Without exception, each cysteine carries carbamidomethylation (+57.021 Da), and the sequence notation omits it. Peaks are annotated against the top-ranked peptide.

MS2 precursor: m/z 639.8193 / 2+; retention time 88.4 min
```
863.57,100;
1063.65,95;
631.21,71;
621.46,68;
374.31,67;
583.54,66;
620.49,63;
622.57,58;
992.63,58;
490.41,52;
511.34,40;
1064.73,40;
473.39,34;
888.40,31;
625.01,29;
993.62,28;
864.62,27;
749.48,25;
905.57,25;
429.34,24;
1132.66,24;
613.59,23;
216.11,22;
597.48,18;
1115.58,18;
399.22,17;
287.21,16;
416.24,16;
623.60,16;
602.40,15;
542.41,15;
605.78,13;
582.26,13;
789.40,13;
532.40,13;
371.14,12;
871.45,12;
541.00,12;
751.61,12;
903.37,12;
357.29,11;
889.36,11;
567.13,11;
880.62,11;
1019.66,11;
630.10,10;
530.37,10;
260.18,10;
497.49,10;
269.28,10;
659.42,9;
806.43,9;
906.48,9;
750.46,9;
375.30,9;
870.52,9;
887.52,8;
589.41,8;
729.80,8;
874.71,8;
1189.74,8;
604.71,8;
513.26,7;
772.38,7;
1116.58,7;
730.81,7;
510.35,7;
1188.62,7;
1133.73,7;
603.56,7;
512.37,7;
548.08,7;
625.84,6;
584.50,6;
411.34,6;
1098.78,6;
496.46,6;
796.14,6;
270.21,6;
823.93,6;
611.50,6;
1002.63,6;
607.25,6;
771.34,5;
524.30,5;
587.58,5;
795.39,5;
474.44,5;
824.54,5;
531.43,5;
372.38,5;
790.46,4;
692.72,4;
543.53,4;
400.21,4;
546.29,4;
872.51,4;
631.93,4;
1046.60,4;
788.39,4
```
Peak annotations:
- b2, 216.11
- y2, 260.18
- b3-H2O, 269.28
- b3, 287.21
- y3-NH3, 357.29
- y3, 374.31
- y3 iso1, 375.30
- b4-NH3, 399.22
- b4-NH3 iso1, 400.21
- b4, 416.24
- y4, 473.39
- y4 iso1, 474.44
- b5-NH3, 513.26
- b5, 530.37
- b5 iso1, 531.43
- y9²⁺, 532.40
- y10²⁺, 589.41
- y5, 620.49
- p-H2O²⁺, 631.21
- b6, 659.42
- y6, 749.48
- y6 iso1, 750.46
- b7-H2O, 788.39
- b7-NH3, 789.40
- b7-NH3 iso1, 790.46
- b7, 806.43
- y7, 863.57
- y7 iso1, 864.62
- b8-H2O, 887.52
- b8, 905.57
- b8 iso1, 906.48
- y8, 992.63
- y8 iso1, 993.62
- b9, 1019.66
- y9-NH3, 1046.60
- y9, 1063.65
- y9 iso1, 1064.73
- b10-NH3, 1115.58
- b10-NH3 iso1, 1116.58
- b10, 1132.66
- b10 iso1, 1133.73
Best match: TNAENEFVNIK, very high
Modified residues: none
Theoretical neutral mass: 1277.6252 Da
Cleavages seen: 10 of 10
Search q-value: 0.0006
Precursor neutral mass: 1277.624 Da
Order not fixed by the main ion series: none

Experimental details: The origin of the sample is Sus scrofa domesticus. The sample: material: decellularized breast fatty tissue extracellular matrix. Proteins were proteolysed with trypsin. Data acquired on LTQ Orbitrap Elite. Low-resolution MS/MS; allow 0.5 m/z on fragment masses.